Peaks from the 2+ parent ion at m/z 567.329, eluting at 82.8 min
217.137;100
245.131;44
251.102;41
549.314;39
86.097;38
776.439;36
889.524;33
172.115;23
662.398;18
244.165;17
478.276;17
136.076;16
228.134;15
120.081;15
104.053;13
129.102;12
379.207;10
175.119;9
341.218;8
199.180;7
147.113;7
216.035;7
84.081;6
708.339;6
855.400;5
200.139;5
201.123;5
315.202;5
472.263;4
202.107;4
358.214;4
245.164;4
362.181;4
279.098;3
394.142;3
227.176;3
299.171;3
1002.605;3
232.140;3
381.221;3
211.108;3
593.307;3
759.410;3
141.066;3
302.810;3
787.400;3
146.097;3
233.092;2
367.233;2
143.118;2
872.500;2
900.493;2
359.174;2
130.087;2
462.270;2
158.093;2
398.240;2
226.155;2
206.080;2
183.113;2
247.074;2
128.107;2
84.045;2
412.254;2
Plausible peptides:
- MIINLAVFGR (99%)
Modifications: none
Formula: C52H88N14O12S
Theoretical neutral mass: 1132.6427 Da
Backbone bonds with an ion: 9 of 9
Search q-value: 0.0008
Protein match: GTPase IMAP family member GIMD1 (Gimd1, E9PW74)
Location: 7-16
Stretches of unproven order: none
Annotated peaks:
217.137;100 "a2"
245.131;44 "b2"
251.102;41 "n/a"
549.314;39 "y5"
86.097;38 "immonium L/I"
776.439;36 "y7"
889.524;33 "y8"
172.115;23 "n/a"
662.398;18 "y6"
244.165;17 "n/a"
478.276;17 "y4"
136.076;16 "n/a"
228.134;15 "int. IN"
120.081;15 "immonium F"
104.053;13 "immonium M"
129.102;12 "n/a"
379.207;10 "y3"
175.119;9 "y1"
341.218;8 "int. IIN"
199.180;7 "int. II-CO"
147.113;7 "n/a"
216.035;7 "n/a"
84.081;6 "n/a"
708.339;6 "n/a"
855.400;5 "n/a"
200.139;5 "int. IN-CO"
201.123;5 "n/a"
315.202;5 "n/a"
472.263;4 "n/a"
202.107;4 "n/a"
358.214;4 "b3"
245.164;4 "n/a"
362.181;4 "y3-NH3"
279.098;3 "n/a"
394.142;3 "n/a"
227.176;3 "int. II"
299.171;3 "int. NLA"
1002.605;3 "y9"
232.140;3 "y2"
381.221;3 "n/a"
211.108;3 "n/a"
593.307;3 "n/a"
759.410;3 "y7-NH3"
141.066;3 "n/a"
302.810;3 "n/a"
787.400;3 "n/a"
146.097;3 "n/a"
233.092;2 "n/a"
367.233;2 "n/a"
143.118;2 "n/a"
872.500;2 "y8-NH3"
900.493;2 "n/a"
359.174;2 "n/a"
130.087;2 "n/a"
462.270;2 "n/a"
158.093;2 "y1-NH3"
398.240;2 "int. NLAV"
226.155;2 "n/a"
206.080;2 "n/a"
183.113;2 "n/a"
247.074;2 "n/a"
128.107;2 "n/a"
84.045;2 "n/a"
412.254;2 "int. INLA"
Probably co-isolated: DYFDMFAPK [z=2] - 147.113 y1, 244.165 y2, 279.098 b2, 315.202 y3, 462.270 y4, 593.307 y5, 708.339 y6, 855.400 y7

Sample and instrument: The sample originates from Mus musculus. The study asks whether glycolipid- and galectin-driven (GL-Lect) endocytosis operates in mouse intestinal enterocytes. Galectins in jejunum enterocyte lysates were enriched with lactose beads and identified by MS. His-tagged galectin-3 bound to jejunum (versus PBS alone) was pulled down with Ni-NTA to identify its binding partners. Sample details: strain: C57BL/6; material: jejunum enterocytes. Proteolysis was carried out with trypsin. The experiment used HCD for fragmentation.